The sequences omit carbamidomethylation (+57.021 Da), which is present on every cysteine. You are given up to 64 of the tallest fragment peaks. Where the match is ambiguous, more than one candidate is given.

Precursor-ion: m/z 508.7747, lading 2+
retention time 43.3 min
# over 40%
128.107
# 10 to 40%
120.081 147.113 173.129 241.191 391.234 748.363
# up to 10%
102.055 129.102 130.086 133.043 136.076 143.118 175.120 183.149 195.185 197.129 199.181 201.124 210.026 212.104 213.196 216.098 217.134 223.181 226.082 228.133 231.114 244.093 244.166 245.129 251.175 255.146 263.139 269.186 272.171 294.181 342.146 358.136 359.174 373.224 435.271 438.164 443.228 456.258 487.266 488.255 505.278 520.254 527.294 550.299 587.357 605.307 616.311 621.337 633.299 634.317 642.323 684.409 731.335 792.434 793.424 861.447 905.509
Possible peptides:
1) (ac)-LLNENPFK - confident, 99%
Mods: acetylation on the N-terminus | Calculated mass: 1015.5338 Da | Mass error: +1.0 ppm | Matched intensity: 71% | Cleavages seen: 7 of 7 | Protein's organism: Homo sapiens | Order not fixed by the main ion series: none
Assignments: [(102.06, "E immonium"), (120.08, "F immonium"), (128.11, "a1"), (129.10, "y1-H2O"), (130.09, "y1-NH3"), (147.11, "y1"), (212.10, "int. NP"), (216.10, "int. NE-CO"), (217.13, "int. PF-CO"), (226.08, "int. NE-H2O"), (228.13, "int. LN"), (241.19, "a2"), (244.09, "int. NE"), (245.13, "int. PF"), (251.18, "b2-H2O"), (269.19, "b2"), (294.18, "y2"), (358.14, "int. NEN"), (359.17, "int. NPF"), (373.22, "y3-H2O"), (391.23, "y3"), (487.27, "y4-H2O"), (488.26, "y4-NH3"), (505.28, "y4"), (616.31, "y5-H2O"), (634.32, "y5"), (731.34, "y6-NH3"), (748.36, "y6"), (861.45, "y7")]

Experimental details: The sample was taken from Homo sapiens. Conditions of this sample: material: ejaculated spermatozoa. Digestion of the proteins employed trypsin. How were the ions fragmented? By HCD.